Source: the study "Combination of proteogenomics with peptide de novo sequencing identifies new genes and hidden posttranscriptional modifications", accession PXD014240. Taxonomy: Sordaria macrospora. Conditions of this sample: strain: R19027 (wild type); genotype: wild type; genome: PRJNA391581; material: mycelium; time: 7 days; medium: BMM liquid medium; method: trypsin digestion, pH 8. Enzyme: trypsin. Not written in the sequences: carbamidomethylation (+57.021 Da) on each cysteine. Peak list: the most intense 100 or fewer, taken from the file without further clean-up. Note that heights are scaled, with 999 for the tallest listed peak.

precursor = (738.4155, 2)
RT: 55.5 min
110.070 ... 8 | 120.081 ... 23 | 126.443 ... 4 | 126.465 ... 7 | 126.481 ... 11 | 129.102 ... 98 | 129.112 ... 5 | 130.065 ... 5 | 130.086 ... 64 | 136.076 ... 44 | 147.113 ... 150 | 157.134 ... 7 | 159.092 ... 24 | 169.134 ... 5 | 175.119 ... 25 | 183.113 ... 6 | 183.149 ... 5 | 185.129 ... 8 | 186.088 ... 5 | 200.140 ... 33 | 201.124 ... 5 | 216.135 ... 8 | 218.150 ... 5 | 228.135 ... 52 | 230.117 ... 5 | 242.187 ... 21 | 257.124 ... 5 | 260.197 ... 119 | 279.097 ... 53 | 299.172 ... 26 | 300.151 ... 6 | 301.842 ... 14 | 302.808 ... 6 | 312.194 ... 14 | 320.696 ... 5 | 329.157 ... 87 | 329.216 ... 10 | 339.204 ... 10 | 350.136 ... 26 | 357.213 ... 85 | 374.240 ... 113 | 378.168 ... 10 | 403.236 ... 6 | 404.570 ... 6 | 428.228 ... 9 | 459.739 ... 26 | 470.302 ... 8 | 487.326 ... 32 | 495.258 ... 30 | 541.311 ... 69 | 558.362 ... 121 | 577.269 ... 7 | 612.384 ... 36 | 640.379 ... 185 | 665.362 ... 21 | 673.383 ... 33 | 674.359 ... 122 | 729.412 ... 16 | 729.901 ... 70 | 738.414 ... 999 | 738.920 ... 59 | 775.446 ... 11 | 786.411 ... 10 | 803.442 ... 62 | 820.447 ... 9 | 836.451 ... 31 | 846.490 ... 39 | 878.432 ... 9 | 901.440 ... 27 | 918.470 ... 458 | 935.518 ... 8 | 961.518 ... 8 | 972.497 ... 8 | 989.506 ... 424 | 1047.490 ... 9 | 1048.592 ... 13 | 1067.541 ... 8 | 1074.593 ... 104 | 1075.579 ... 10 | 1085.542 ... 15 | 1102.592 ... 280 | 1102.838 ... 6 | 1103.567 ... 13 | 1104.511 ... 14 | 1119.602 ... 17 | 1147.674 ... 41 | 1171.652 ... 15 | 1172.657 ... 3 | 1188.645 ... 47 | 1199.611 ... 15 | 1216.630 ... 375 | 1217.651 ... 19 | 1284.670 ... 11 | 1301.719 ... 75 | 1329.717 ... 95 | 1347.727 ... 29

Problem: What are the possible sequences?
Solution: RGDVLVYDALNLK
How sure: 99%

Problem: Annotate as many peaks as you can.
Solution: [(129.10, "y1-H2O"), (129.11, "a1"), (130.09, "y1-NH3"), (136.08, "immonium Y"), (147.11, "y1"), (157.13, "AL-CO internal"), (185.13, "AL internal"), (200.14, "LN-CO internal"), (228.14, "LN internal"), (242.19, "y2-H2O"), (260.20, "y2"), (279.10, "YD internal"), (299.17, "ALN internal"), (320.70, "b6^2"), (329.16, "b3"), (350.14, "YDA internal"), (357.21, "y3-NH3"), (374.24, "y3"), (378.17, "VYD internal"), (428.23, "b4"), (459.74, "b8^2"), (470.30, "y4-NH3"), (487.33, "y4"), (495.26, "b9^2"), (541.31, "b5"), (558.36, "y5"), (612.38, "a6"), (640.38, "b6"), (665.36, "b12^2"), (673.38, "y6"), (729.41, "precursor-H2O^2"), (729.90, "precursor-NH3^2"), (738.41, "precursor^2"), (738.92, "precursor^2 iso1"), (775.45, "a7"), (786.41, "b7-NH3"), (803.44, "b7"), (836.45, "y7"), (901.44, "b8-NH3"), (918.47, "b8"), (935.52, "y8"), (989.51, "b9"), (1074.59, "a10"), (1102.59, "b10"), (1147.67, "y10"), (1188.65, "a11"), (1199.61, "b11-NH3"), (1216.63, "b11"), (1301.72, "y12-H2O"), (1329.72, "b12")]